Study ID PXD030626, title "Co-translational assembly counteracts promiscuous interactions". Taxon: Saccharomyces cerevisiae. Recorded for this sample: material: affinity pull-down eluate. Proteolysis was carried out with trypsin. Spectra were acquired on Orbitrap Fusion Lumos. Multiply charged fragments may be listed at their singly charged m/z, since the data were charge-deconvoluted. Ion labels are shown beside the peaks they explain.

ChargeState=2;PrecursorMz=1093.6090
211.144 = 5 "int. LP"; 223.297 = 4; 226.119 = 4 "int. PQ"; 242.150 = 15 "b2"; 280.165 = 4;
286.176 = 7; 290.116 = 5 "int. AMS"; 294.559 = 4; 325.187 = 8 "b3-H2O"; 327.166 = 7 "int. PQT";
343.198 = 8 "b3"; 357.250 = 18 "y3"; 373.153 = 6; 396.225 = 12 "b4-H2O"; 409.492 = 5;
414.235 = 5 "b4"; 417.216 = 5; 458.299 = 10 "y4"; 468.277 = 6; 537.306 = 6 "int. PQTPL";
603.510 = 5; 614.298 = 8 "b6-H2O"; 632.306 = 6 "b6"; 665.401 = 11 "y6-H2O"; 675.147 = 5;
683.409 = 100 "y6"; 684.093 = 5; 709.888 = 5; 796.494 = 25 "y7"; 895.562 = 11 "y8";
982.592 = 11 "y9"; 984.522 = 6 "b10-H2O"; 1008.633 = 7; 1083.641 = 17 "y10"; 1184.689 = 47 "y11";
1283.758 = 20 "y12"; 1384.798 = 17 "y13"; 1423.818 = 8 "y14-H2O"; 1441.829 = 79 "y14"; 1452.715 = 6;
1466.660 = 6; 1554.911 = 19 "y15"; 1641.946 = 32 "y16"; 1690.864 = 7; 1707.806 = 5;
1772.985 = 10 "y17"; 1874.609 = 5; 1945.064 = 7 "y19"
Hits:
* LQTAMSLGTVTTSVLPQTPLK [confident]
Chemical formula: C96H168N24O31S; Calculated monoisotopic mass: 2185.2028 Da; Intensity explained: 85%; Protein match: Myosin-2 (MYO2, P19524); Species: Saccharomyces cerevisiae; Residues the ladder does not order: L1-Q2, P16-Q17, P19-K21